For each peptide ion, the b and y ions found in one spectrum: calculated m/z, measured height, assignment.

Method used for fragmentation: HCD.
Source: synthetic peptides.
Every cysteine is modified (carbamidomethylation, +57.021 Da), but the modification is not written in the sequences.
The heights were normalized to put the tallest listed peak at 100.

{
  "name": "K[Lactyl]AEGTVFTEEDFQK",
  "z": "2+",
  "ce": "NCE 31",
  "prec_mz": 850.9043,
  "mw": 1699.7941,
  "peaks": [[147.113,43,"y1"],[272.160,100,"b2"],[275.171,6,"y2"],[401.203,64,"b3"],[422.240,24,"y3"],[458.225,16,"b4"],[537.267,40,"y4"],[559.272,13,"b5"],[622.296,4,"y10++"],[640.288,1,"b11++"],[658.341,6,"b6"],[666.309,23,"y5"],[777.852,7,"b13++"],[795.352,15,"y6"],[805.409,11,"b7"],[896.400,27,"y7"],[906.457,2,"b8"],[1043.468,89,"y8"],[1142.536,39,"y9"],[1243.584,13,"y10"],[1279.569,8,"b11"],[1300.606,25,"y11"],[1426.637,4,"b12"],[1429.648,37,"y12"],[1500.685,20,"y13"],[1554.696,5,"b13"]]
}

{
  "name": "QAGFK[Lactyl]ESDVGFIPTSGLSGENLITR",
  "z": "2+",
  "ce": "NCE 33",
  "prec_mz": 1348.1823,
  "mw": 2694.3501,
  "peaks": [[175.119,34,"y1"],[200.103,10,"b2"],[257.124,7,"b3"],[276.167,12,"y2"],[404.193,21,"b4"],[616.378,13,"y5"],[889.474,13,"y8"],[935.411,7,"b8"],[1059.579,8,"y10"],[1146.589,10,"y21++"],[1146.611,10,"y11"],[1344.712,100,"y13"],[1457.796,16,"y14"]]
}

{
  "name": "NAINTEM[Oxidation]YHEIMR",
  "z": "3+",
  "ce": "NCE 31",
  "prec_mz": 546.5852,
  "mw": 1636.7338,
  "peaks": [[175.119,100,"y1"],[186.087,50,"b2"],[299.171,42,"b3"],[306.159,7,"y2"],[419.243,16,"y3"],[424.708,4,"y6++"],[514.262,3,"b5"],[548.286,45,"y4"],[562.747,9,"y8++"],[613.271,25,"y9++"],[643.305,9,"b6"],[670.292,42,"y10++"],[685.345,21,"y5"],[726.834,9,"y11++"],[732.318,9,"b12++"],[762.353,1,"y12++"],[848.408,19,"y6"],[1090.462,1,"b9"]]
}

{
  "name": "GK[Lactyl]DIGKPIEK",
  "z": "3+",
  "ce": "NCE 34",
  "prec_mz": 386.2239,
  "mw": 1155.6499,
  "peaks": [[147.113,61,"y1"],[243.650,23,"y4++"],[258.145,95,"b2"],[276.155,35,"y2"],[336.190,4,"b6++"],[336.208,5,"y6++"],[373.172,55,"b3"],[389.239,24,"y3"],[392.750,5,"y7++"],[450.263,6,"y8++"],[486.256,4,"b4"],[486.292,100,"y4"],[614.387,6,"y5"],[671.409,48,"y6"]]
}